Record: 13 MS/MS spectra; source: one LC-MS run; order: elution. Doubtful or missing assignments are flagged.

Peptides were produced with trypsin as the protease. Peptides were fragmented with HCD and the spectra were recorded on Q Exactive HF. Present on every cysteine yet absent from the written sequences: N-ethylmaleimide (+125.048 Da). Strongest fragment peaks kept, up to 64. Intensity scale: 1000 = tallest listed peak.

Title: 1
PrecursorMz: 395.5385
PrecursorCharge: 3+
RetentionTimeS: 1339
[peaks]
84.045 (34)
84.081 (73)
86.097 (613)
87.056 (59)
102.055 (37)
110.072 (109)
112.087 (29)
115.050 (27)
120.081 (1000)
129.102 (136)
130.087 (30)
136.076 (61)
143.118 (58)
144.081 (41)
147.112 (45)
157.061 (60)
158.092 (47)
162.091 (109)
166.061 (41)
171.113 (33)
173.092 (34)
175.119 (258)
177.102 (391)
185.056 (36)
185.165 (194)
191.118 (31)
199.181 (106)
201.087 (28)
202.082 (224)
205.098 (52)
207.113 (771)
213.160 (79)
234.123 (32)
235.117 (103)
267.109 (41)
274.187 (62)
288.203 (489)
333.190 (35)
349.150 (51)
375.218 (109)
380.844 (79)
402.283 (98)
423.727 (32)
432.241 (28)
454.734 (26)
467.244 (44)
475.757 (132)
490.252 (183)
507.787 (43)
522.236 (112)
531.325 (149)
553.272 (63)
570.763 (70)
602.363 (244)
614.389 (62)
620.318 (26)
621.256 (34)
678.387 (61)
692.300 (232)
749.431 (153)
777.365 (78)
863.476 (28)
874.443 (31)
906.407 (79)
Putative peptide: GFAERYGDLR at M+1 0.40 / something else 0.60
Interpreted peaks: 84.045 immonium E-H2O, 86.097 immonium L/I, 102.055 immonium E, 112.087 immonium R-NH3, 120.081 immonium F, 136.076 immonium Y, 158.092 y1-NH3, 175.119 y1, 177.102 a2, 205.098 b2, 288.203 y2, 454.734 y7++, 490.252 y8++

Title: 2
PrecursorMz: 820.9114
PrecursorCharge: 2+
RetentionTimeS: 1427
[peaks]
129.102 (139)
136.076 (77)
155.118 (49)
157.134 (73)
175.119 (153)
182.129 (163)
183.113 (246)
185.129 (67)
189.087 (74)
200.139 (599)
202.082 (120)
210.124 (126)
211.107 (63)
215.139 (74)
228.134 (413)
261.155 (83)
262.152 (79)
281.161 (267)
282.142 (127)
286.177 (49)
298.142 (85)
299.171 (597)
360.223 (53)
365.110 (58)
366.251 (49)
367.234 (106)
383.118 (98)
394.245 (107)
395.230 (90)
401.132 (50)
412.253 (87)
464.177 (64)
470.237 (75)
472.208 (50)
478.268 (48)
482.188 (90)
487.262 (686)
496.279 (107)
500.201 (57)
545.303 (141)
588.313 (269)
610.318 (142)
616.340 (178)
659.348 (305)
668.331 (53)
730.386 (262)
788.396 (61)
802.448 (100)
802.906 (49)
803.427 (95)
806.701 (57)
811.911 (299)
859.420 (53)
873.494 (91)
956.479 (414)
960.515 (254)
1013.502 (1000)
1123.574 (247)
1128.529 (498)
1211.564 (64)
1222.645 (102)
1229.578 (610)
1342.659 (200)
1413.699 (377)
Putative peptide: SNNTVYSASVAGQVNK at M+2 0.55 / SNN[+0.9840]TVYSASVAGQVNK at M+1 0.25 / SN[+0.9840]NTVYSASVAGQVNK at M+1 0.05
Either deamidation, or the instrument picked a heavier isotope.
Interpreted peaks for the leading candidate: 129.102 y1-H2O, 136.076 immonium Y, 202.082 b2, 261.155 y2, 360.223 y3, 545.303 y5, 616.340 y6, 802.448 y8, 960.515 y10, 1123.574 y11, 1222.645 y12

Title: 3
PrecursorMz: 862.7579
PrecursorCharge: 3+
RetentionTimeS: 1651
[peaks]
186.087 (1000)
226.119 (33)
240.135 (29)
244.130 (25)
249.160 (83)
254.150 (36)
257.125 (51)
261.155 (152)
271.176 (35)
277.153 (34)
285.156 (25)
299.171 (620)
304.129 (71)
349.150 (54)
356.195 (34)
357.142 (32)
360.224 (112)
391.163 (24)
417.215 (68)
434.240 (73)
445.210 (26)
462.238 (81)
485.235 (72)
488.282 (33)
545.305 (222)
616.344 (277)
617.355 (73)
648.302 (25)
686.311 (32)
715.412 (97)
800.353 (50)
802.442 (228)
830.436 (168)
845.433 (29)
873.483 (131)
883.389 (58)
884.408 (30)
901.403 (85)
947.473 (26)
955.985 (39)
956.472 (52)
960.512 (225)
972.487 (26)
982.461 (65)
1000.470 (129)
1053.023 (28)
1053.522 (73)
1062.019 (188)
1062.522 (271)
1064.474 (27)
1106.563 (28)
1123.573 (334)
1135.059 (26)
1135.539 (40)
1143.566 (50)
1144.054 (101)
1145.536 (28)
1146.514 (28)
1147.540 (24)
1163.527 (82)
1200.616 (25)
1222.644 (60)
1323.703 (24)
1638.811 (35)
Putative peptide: GQIYPDGSKSNNTVYSASVAGQVNK at M+2 0.90 / GQIYPDGSKSNN[+0.9840]TVYSASVAGQVNK at M+1 0.10
Either deamidation, or the instrument picked a heavier isotope.
Interpreted peaks for the leading candidate: 186.087 b2, 244.130 y2-NH3, 249.160 int IY-CO, 257.125 int AGQ, 261.155 y2, 271.176 a3, 277.153 int IY, 285.156 int GQV, 299.171 b3, 356.195 int VAGQ, 357.142 int PDGS, 360.224 y3, 434.240 a4, 445.210 b4-NH3, 462.238 b4, 485.235 int PDGSK, 488.282 y4, 545.305 y5, 616.344 y6, 715.412 y7, 800.353 b8-H2O, 802.442 y8, 873.483 y9, 947.473 y19-NH3++, 955.985 y19++, 960.512 y10, 1053.023 y21-H2O++, 1053.522 y21-NH3++, 1062.019 y21++, 1062.522 y21++ isotope, 1106.563 y11-NH3, 1123.573 y11, 1143.566 y22++, 1147.540 b11, 1222.644 y12, 1323.703 y13, 1638.811 y16

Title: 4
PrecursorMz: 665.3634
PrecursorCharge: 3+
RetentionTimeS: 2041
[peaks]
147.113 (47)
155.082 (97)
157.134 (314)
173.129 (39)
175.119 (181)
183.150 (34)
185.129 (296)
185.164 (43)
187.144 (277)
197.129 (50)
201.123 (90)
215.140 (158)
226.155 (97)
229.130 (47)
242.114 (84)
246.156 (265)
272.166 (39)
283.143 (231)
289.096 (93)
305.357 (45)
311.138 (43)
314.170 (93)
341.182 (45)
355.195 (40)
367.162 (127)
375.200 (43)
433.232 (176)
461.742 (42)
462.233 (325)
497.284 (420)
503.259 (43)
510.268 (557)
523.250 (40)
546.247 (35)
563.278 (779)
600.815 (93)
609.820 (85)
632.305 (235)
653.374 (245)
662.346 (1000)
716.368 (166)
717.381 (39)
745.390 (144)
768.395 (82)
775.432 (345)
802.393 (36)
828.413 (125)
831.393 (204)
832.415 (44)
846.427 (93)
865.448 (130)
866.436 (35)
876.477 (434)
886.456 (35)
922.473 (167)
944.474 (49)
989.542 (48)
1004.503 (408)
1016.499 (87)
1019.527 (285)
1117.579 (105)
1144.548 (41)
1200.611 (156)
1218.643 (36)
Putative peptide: IASTPKGGYEITIVTSEAR at M+1 0.99
Interpreted peaks: 157.134 a2, 173.129 int VT-CO, 175.119 y1, 185.129 b2, 187.144 int IT-CO, 197.129 int IT-H2O, 201.123 int VT, 215.140 int IT, 226.155 int PK, 229.130 y2-NH3, 246.156 y2, 355.195 b4-H2O, 375.200 y3, 462.233 y4, 503.259 int PKGGY, 546.247 y5-NH3, 563.278 y5, 600.815 b12-H2O++, 609.820 b12++, 632.305 int PKGGYE, 662.346 y6, 775.432 y7, 865.448 b17-H2O++, 876.477 y8, 1004.503 b10, 1117.579 b11, 1200.611 b12-H2O, 1218.643 b12

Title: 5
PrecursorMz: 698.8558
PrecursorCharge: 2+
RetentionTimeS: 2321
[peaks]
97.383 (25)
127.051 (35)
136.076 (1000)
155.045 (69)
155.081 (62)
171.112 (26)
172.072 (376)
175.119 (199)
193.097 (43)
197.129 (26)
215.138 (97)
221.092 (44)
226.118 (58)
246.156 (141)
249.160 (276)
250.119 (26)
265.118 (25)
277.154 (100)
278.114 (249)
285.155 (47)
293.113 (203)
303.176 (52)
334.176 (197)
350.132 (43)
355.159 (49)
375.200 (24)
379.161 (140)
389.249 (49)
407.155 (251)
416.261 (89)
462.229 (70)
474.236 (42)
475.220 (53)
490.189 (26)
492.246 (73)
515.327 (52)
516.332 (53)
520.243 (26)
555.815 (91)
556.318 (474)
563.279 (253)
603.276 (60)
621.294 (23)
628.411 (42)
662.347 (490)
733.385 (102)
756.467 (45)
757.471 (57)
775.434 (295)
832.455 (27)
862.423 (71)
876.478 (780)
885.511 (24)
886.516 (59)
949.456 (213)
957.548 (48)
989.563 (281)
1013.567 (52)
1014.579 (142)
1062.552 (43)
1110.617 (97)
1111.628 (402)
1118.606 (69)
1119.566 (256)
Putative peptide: GGYEITIVTSEAR at M+1 0.99
Interpreted peaks: 136.076 immonium Y, 175.119 y1, 193.097 int GY-CO, 197.129 int IT-H2O, 215.138 int IT, 221.092 int GY, 246.156 y2, 250.119 a3, 265.118 int YE-CO, 278.114 b3, 293.113 int YE, 350.132 int GYE, 375.200 y3, 379.161 a4, 407.155 b4, 462.229 y4, 492.246 a5, 520.243 b5, 563.279 y5, 603.276 b6-H2O, 621.294 b6, 662.347 y6, 775.434 y7, 876.478 y8, 989.563 y9, 1118.606 y10

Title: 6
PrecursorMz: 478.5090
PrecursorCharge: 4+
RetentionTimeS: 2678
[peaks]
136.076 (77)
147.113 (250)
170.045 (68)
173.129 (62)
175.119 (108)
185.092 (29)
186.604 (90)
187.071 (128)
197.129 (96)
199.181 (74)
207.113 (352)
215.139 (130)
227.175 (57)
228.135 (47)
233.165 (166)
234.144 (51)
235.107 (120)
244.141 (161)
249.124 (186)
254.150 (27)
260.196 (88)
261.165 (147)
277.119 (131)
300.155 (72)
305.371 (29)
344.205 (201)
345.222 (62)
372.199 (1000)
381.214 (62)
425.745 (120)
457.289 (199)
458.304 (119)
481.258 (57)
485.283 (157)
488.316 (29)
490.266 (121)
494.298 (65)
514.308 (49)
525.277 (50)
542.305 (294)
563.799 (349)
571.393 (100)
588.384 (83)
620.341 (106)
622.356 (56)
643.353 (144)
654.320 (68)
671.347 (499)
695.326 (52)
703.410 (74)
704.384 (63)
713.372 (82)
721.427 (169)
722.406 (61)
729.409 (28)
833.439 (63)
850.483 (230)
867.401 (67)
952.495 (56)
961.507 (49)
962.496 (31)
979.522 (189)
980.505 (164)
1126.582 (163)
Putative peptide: RSQLGEIFEFDRATLK at M+1 0.99
Interpreted peaks: 147.113 y1, 186.604 b3++, 187.071 int GE, 197.129 int TL-H2O, 215.139 int TL, 244.141 b2, 249.124 int FE-CO, 260.196 y2, 277.119 int FE, 300.155 int LGE, 344.205 a3, 372.199 b3, 425.745 y7++, 457.289 a4, 481.258 y8-H2O++, 485.283 b4, 490.266 y8++, 514.308 a5, 525.277 b5-NH3, 542.305 b5, 563.799 y9++, 588.384 y5, 620.341 y10++, 643.353 a6, 654.320 b6-NH3, 671.347 b6, 703.410 y6, 713.372 y12++, 850.483 y7, 961.507 y8-H2O, 962.496 y8-NH3, 979.522 y8, 1126.582 y9

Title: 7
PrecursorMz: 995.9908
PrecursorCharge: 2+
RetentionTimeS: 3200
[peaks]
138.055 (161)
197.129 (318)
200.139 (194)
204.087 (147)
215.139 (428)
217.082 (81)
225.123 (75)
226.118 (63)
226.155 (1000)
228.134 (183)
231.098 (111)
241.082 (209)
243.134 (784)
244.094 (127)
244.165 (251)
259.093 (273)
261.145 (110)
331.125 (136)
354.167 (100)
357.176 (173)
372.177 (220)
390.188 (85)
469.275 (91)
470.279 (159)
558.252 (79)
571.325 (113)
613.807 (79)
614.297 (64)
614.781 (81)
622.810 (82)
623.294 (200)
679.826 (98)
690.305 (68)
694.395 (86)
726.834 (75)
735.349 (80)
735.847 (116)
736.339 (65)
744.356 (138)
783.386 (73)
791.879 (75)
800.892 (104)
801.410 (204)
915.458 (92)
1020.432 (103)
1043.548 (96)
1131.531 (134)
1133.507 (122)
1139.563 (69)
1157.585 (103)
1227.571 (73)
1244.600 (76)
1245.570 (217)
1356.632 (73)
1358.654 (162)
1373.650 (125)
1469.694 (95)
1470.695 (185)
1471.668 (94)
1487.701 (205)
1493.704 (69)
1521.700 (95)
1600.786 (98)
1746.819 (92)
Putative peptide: ELPKPFTTENSENIEEI at M+1 0.99
Interpreted peaks: 215.139 a2, 225.123 b2-H2O, 243.134 b2, 261.145 y2, 331.125 int ENS, 357.176 int ENI, 372.177 y3-H2O, 390.188 y3, 470.279 int PKPF, 571.325 int PKPFT, 613.807 b11-H2O++, 614.297 b11-NH3++, 622.810 b11++, 690.305 int PFTTEN, 694.395 b6-H2O, 735.349 b13-H2O++, 735.847 b13-NH3++, 744.356 b13++, 800.892 b14++, 1043.548 b9, 1139.563 b10-H2O, 1157.585 b10, 1244.600 b11, 1356.632 b12-NH3, 1373.650 b12, 1469.694 b13-H2O, 1470.695 b13-NH3, 1487.701 b13, 1600.786 b14

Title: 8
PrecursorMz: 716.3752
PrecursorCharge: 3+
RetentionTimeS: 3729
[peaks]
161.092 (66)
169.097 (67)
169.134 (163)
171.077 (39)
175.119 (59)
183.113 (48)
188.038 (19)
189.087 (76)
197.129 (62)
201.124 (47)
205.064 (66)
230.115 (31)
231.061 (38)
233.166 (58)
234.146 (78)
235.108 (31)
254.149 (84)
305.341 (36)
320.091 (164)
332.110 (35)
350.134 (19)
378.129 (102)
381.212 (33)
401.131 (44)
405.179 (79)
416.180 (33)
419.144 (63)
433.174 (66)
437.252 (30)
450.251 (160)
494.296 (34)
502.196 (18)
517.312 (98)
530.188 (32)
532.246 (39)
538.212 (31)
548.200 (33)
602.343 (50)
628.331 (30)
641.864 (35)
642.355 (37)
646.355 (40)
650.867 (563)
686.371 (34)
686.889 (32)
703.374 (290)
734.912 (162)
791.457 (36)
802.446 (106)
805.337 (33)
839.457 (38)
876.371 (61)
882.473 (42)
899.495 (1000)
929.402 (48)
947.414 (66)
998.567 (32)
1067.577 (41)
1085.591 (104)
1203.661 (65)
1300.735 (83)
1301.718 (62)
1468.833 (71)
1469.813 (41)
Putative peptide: GM[+15.9949]DIVDTGAALSVPVGEATLGR at M+2 0.99
Interpreted peaks: 169.134 int VP-CO, 175.119 y1, 183.113 int LS-H2O, 197.129 int VP, 201.124 int LS, 205.064 b2, 230.115 int TGA, 254.149 int PVG, 320.091 b3, 405.179 a4, 433.174 b4, 450.251 y9++, 517.312 y5, 532.246 b5, 628.331 y6-H2O, 646.355 y6, 703.374 y7, 802.446 y8, 805.337 b8, 876.371 b9, 882.473 y9-NH3, 899.495 y9, 929.402 b10-H2O, 947.414 b10, 998.567 y10, 1067.577 y11-H2O, 1085.591 y11

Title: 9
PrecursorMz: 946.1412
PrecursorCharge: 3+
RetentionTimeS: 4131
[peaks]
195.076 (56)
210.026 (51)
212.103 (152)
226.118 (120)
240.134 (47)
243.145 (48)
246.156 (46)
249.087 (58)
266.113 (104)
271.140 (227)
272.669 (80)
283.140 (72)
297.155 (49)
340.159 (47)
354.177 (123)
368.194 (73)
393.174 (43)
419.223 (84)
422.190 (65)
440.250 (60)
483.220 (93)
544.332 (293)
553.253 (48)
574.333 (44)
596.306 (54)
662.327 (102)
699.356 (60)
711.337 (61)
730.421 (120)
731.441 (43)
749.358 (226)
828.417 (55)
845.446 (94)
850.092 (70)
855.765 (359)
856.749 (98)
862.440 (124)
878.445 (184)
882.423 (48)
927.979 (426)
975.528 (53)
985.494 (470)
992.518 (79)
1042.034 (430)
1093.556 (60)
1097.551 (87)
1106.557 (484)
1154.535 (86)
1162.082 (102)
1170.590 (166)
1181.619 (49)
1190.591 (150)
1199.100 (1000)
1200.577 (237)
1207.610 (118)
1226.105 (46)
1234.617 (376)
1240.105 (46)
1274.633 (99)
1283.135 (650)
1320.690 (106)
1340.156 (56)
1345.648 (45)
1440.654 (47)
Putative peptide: GVNPAGQEIDVTCEVQQLLGDNRVR at M+1 0.90
Interpreted peaks: 212.103 int NP, 226.118 int PAG, 243.145 a3, 271.140 b3, 272.669 y4++, 283.140 int NPA, 354.177 int PAGQ, 368.194 b4, 483.220 int PAGQE, 544.332 y4, 596.306 int PAGQEI, 699.356 y6-NH3, 855.765 y22+++, 878.445 y14++, 927.979 y15++, 985.494 y16++, 1042.034 y17++, 1097.551 y18-H2O++, 1106.557 y18++, 1162.082 y19-NH3++, 1170.590 y19++, 1190.591 y20-NH3++, 1199.100 y20++, 1226.105 y21-NH3++, 1234.617 y21++, 1274.633 y22-NH3++, 1283.135 y22++, 1340.156 y23++

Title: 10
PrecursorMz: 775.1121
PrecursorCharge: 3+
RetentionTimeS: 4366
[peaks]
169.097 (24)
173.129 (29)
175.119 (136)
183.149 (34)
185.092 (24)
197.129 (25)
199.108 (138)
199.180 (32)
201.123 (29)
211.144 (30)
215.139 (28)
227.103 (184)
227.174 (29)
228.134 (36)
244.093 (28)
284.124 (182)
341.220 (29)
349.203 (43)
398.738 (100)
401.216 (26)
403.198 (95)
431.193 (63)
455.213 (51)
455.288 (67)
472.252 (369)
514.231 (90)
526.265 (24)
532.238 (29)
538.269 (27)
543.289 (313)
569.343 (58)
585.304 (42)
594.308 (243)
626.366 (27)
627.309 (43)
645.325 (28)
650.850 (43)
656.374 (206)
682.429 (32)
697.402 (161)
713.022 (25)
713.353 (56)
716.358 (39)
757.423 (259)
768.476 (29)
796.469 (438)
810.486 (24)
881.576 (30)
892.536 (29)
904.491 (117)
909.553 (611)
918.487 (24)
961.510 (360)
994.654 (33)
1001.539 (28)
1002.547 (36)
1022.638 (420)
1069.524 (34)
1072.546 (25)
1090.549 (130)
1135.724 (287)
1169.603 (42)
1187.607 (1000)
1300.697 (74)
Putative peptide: KGGLNVGAVLILPEGFTLAPAER at M+1 0.99
Interpreted peaks: 169.097 b2-NH3, 175.119 y1, 183.149 int LP-CO, 197.129 int TL-H2O, 199.108 int PE-CO, 199.180 int LI-CO, 211.144 int LP, 215.139 int TL, 227.103 int PE, 227.174 int LI, 228.134 int LN, 284.124 int PEG, 341.220 int GAVL, 349.203 b8++, 398.738 b9++, 431.193 int PEGF, 472.252 y4, 526.265 y5-NH3, 532.238 int PEGFT, 543.289 y5, 569.343 b6, 585.304 y11-H2O++, 594.308 y11++, 626.366 b7, 645.325 int PEGFTL, 650.850 y12++, 656.374 y6, 697.402 b8, 757.423 y7, 768.476 a9, 796.469 b9, 904.491 y8, 909.553 b10, 961.510 y9, 1022.638 b11, 1072.546 y10-H2O, 1090.549 y10, 1135.724 b12, 1169.603 y11-H2O, 1187.607 y11, 1300.697 y12

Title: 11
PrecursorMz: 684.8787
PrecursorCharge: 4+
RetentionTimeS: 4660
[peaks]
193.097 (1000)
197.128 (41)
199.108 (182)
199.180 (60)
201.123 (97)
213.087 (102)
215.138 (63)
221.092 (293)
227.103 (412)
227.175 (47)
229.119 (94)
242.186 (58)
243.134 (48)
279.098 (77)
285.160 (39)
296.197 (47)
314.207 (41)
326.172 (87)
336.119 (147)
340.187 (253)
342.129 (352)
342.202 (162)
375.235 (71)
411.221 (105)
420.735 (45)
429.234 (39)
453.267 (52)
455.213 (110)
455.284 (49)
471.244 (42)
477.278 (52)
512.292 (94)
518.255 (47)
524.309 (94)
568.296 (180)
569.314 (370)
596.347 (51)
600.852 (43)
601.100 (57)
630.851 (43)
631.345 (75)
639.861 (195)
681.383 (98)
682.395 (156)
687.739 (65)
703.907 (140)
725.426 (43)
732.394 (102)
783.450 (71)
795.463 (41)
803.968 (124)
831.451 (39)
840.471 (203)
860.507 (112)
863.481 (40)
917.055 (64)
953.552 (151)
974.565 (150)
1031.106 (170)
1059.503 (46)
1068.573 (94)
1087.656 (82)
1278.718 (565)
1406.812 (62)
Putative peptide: GYDPEIIDILSLKPLDLGTIGHSIR at M+1 0.99
Interpreted peaks: 193.097 a2, 197.128 int TI-H2O, 199.108 int PE-CO, 199.180 int II-CO, 201.123 int LS, 213.087 int DP, 215.138 int TI, 221.092 b2, 227.103 int PE, 227.175 int II, 229.119 int ID, 242.186 int LK, 243.134 int EI, 279.098 int YD, 285.160 y5++, 296.197 int ILS-H2O, 314.207 int ILS, 326.172 int PLD, 336.119 b3, 340.187 int PEI, 342.129 int DPE, 342.202 int IID, 375.235 y3, 420.735 y8++, 429.234 int DILS, 453.267 int PEII, 455.213 int DPEI, 455.284 int IIDI, 471.244 int EIID, 477.278 y9++, 512.292 y4, 568.296 int PEIID, 569.314 y5, 600.852 y22++++, 601.100 y22++++ isotope, 630.851 y12-H2O++, 631.345 y12-NH3++, 639.861 y12++, 681.383 int PEIIDI, 682.395 y6, 687.739 y19+++, 703.907 y13++, 725.426 y20+++, 783.450 y7, 795.463 y15-NH3++, 803.968 y15++, 840.471 y8, 860.507 y16++, 917.055 y17++, 953.552 y9, 974.565 y18++, 1031.106 y19++, 1068.573 y10, 1087.656 y20++, 1278.718 y12, 1406.812 y13

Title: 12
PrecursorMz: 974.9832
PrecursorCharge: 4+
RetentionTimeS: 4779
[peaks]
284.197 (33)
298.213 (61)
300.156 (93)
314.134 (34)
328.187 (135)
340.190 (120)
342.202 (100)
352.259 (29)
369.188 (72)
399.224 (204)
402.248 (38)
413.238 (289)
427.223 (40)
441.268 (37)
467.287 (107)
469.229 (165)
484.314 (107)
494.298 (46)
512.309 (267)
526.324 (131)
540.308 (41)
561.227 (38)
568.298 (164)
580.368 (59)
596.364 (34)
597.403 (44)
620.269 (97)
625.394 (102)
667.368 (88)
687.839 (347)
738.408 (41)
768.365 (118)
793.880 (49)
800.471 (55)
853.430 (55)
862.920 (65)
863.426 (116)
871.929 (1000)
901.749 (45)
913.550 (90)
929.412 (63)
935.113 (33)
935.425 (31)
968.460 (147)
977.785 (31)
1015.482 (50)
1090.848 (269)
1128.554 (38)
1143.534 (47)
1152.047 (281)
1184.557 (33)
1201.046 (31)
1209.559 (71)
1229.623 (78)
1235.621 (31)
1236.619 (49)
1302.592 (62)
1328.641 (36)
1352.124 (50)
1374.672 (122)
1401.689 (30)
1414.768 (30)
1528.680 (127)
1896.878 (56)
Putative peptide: ALVDLLPEIEVVADDPFNSDPRDPELMSEEVRER at M+2 0.90
Interpreted peaks: 284.197 b3, 328.187 int LVD, 340.190 int LPE, 342.202 int DLL, 369.188 int DPR, 399.224 b4, 469.229 int PEIE, 484.314 a5, 494.298 b5-H2O, 512.309 b5, 561.227 int PFNSD, 568.298 int PEIEV, 625.394 b6, 667.368 int PEIEVV, 687.839 y11++, 768.365 y19+++, 862.920 y14-H2O++, 863.426 y14-NH3++, 871.929 y14++, 901.749 y23+++, 977.785 y25+++, 1015.482 y26+++, 1090.848 y28+++, 1128.554 y29+++, 1143.534 y19-NH3++, 1152.047 y19++, 1201.046 y20-NH3++, 1209.559 y20++, 1302.592 y22++, 1352.124 y23++, 1374.672 y11

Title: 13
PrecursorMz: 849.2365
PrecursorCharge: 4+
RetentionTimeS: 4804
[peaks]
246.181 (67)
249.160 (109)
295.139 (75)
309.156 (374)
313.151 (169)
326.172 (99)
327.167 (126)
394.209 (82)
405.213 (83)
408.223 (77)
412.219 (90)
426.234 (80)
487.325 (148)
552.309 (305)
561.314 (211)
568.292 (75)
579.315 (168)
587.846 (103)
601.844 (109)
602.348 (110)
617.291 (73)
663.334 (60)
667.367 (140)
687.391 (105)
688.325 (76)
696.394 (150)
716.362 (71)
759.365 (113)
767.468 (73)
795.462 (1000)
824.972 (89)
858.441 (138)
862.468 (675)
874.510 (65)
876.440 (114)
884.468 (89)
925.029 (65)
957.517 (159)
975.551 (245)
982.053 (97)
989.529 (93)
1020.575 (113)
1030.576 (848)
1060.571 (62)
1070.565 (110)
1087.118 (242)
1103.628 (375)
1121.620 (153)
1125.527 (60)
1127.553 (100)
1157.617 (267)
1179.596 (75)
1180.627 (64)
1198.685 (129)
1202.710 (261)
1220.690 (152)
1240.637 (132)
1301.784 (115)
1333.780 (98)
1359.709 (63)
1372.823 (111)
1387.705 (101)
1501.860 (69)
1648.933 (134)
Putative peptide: KPLDIEVPQTVLPNTVFEAVVKIPYDLQVK at M+1 0.99
Interpreted peaks: 246.181 y2, 295.139 int PNT-H2O, 309.156 int PQT-H2O, 313.151 int PNT, 326.172 int PLD, 327.167 int PQT, 412.219 int PNTV, 426.234 int VPQT, 487.325 y4, 552.309 b10-H2O++, 561.314 b10++, 601.844 b11-H2O++, 602.348 y5, 617.291 int PYDLQ, 667.367 int PLDIEV, 687.391 y18+++, 696.394 b6, 716.362 int PYDLQV, 767.468 a7, 795.462 b7, 824.972 y14++, 862.468 y7, 874.510 y15++, 925.029 y16++, 975.551 y8, 982.053 y17++, 1020.575 b9, 1030.576 y18++, 1087.118 y19++, 1121.620 b10, 1202.710 y10, 1220.690 b11, 1301.784 y11, 1333.780 b12, 1372.823 y12, 1501.860 y13, 1648.933 y14